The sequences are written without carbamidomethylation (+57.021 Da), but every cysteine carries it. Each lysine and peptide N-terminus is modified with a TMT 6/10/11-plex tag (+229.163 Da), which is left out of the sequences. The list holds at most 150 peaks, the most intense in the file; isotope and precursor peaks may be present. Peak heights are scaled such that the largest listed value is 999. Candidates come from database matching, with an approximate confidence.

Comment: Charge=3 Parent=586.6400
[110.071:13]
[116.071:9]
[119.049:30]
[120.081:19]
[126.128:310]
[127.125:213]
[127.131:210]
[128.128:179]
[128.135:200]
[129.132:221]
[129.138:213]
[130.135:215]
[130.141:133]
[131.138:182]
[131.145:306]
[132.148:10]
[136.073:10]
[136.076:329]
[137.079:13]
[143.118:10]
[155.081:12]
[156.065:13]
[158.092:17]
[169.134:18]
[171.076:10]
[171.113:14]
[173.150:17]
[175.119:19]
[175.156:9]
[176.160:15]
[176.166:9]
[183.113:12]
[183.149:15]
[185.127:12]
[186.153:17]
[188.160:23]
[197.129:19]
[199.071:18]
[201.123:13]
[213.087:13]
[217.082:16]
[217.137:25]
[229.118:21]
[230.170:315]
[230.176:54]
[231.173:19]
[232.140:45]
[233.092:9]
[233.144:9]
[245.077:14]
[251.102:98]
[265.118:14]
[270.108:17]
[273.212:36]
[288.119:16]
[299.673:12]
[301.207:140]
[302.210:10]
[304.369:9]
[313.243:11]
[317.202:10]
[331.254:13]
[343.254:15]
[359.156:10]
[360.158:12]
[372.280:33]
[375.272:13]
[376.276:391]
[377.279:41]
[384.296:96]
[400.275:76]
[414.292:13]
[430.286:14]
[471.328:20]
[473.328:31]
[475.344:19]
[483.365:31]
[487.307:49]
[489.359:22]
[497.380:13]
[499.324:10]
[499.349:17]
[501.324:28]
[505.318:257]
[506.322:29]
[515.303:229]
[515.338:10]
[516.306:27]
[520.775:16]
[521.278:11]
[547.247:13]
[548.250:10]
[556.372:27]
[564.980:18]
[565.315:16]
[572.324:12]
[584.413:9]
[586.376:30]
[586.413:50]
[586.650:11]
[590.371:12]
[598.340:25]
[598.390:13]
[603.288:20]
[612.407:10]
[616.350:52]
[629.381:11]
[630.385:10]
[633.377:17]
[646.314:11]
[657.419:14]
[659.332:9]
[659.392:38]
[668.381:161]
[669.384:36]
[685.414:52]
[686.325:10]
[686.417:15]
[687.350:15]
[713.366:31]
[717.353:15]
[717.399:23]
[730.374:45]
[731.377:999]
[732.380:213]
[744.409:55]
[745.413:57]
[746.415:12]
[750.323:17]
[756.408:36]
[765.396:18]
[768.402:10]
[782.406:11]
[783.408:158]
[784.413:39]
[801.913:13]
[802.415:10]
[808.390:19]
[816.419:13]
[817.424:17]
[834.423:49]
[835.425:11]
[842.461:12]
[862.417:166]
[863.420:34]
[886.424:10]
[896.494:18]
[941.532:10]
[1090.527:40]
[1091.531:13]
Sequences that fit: {"AVDTDMIDYEK": "very strong, 99%"}
Modified residues: only the fixed ones
Formula: C71[13C]8H126N14[15N]2O26S
Theoretical neutral mass: 1756.8959 Da
Explained intensity: 77%
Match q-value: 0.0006
Species: Homo sapiens
Observed mass: 1756.898 Da
Order not fixed by the main ion series: none
Fragment ions: 126.128: reporter ion, 127.125: reporter ion, 127.131: reporter ion, 128.128: reporter ion, 128.135: reporter ion, 129.132: reporter ion, 129.138: reporter ion, 130.135: reporter ion, 130.141: reporter ion, 131.138: reporter ion, 131.145: reporter ion, 132.148: reporter ion M+1, 136.076: imm(Y), 137.079: imm(Y) M+1, 199.071: internal DT-H2O, 201.123: internal ID-CO, 217.082: internal DT, 229.118: internal ID, 230.170: cleaved tag, 231.173: cleaved tag M+1, 273.212: a1, 301.207: b1, 302.210: b1 M+1, 360.158: internal DMI, 372.280: a2, 376.276: y1, 377.279: y1 M+1, 400.275: b2, 487.307: a3, 505.318: y2, 506.322: y2 M+1, 515.303: b3, 516.306: b3 M+1, 598.340: b4-H2O, 616.350: b4, 668.381: y3, 669.384: y3 M+1, 713.366: b5-H2O, 731.377: b5, 732.380: b5 M+1, 765.396: y4-H2O, 783.408: y4, 784.413: y4 M+1, 834.423: a6, 835.425: a6 M+1, 862.417: b6, 863.420: b6 M+1, 896.494: y5, 1090.527: b8, 1091.531: b8 M+1

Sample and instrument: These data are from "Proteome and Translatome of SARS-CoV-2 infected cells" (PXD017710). Taxon: Homo sapiens. Experimental condition: run type: fraction series; material: cells; fraction: 2. The proteins had been digested by trypsin. Spectra were acquired by HCD fragmentation; the instrument was Q Exactive HF.